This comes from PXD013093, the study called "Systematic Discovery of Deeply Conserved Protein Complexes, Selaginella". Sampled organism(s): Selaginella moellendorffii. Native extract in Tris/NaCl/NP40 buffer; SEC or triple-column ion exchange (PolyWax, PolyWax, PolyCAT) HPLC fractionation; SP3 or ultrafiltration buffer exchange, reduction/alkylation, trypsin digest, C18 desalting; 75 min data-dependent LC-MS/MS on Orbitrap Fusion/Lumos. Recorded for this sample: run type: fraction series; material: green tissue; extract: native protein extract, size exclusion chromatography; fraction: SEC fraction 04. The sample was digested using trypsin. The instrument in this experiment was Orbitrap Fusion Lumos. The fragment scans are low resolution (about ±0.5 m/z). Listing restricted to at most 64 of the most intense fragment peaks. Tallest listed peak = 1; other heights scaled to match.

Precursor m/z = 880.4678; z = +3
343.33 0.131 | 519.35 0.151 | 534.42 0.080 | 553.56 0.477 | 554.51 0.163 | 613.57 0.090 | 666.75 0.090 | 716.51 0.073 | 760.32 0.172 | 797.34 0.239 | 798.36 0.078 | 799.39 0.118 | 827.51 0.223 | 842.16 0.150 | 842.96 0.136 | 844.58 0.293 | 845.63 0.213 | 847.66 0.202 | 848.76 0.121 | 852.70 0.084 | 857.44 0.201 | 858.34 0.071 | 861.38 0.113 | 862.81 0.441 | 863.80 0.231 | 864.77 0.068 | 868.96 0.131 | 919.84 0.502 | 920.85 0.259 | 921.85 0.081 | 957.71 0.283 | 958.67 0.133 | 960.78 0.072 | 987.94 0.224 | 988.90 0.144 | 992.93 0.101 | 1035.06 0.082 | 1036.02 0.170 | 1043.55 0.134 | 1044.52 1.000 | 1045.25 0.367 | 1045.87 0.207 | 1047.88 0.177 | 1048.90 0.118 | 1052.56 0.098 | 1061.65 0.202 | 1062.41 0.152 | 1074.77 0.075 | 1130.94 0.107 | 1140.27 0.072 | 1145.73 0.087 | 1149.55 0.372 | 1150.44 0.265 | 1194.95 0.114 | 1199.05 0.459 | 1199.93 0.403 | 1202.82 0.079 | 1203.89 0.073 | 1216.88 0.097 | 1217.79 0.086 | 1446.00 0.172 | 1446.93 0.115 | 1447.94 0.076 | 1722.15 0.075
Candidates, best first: {"MGDSQPEVLSTATQFQGPVLPIVPK": 0.99}
Mods: none; Formula: C118H191N29O37S; Mass error: +5.3 ppm; Intensity explained: 51%; Measured neutral mass: 2638.382 Da; Residues the ladder does not order: M1-Q5, P6-V8, S10-T11, T13-Q14, P18-V19, P21-I22, P24-K25
Explained peaks: y3 = 343.33; y5 = 553.56; y6 = 666.75; y8 = 862.81; y9 = 919.84; y10 = 1047.88; y11 = 1194.95; y16++ = 842.16; b5 = 519.35; b8 = 844.58; b9 = 957.71; b11 = 1145.73; b12 = 1216.88; b14 = 1446.00; b15++ = 797.34; b16++ = 861.38; b19++ = 987.94; b22++ = 1149.55; b23++ = 1199.05; b8-NH3 = 827.51; b22-H2O++ = 1140.27; y5 isotope = 554.51; y8 isotope = 863.80; y9 isotope = 920.85; b9 isotope = 958.67; y10 isotope = 1048.90; b12 isotope = 1217.79; b14 isotope = 1446.93